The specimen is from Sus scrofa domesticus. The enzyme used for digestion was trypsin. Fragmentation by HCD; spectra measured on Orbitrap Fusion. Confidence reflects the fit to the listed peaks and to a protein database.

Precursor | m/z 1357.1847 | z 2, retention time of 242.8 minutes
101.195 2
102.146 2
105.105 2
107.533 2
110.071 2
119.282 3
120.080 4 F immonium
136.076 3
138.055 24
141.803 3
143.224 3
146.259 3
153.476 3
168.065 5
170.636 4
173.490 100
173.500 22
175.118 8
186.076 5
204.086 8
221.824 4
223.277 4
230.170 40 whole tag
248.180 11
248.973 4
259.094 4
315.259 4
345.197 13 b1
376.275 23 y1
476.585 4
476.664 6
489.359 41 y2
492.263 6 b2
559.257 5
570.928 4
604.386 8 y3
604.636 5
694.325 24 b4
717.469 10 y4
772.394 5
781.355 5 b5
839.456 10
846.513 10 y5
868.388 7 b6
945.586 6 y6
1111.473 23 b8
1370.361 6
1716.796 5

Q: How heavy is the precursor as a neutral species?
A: 2712.355 Da, calculated as (m/z − 1.00728) × 2.

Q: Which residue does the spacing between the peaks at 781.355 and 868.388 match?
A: The spacing comes out at 87.033. That corresponds to serine (S), residue mass 87.032.

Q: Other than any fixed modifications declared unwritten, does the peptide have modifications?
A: Yes - a TMT 6/10/11-plex tag on the N-terminus and a TMT 6/10/11-plex tag on K20.

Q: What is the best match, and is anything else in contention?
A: (tmt)-DFSDSSQDPDFAQVVELDLK(tmt) (99%)